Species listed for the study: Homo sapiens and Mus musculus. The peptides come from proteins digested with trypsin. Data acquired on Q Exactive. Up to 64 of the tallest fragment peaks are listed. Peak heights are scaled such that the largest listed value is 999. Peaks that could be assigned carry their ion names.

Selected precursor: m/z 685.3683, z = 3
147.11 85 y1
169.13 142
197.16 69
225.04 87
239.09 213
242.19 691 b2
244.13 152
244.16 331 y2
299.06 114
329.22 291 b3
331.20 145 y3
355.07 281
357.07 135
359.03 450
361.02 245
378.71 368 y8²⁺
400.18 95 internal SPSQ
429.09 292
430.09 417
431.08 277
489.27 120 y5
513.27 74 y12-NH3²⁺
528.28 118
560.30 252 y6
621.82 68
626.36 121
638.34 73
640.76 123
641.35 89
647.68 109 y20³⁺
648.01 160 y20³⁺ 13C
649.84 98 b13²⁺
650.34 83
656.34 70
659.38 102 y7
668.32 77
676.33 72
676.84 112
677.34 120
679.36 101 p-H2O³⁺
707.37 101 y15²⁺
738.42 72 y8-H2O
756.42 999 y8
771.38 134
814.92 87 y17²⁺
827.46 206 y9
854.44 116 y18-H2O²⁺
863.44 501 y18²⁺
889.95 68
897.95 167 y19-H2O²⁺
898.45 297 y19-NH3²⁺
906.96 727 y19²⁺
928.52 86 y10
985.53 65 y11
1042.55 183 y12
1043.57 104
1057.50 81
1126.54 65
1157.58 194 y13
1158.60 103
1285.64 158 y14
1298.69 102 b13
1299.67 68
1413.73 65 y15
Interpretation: LKSPSQKQDGGTAPVASASPK
Probability: 99%
Other contenders: -
Formula: C87H148N26O31
Precursor mass error: +1.3 ppm
Bond coverage: 18 of 20
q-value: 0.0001
Order taken from the database: S5-Q6, S17-A18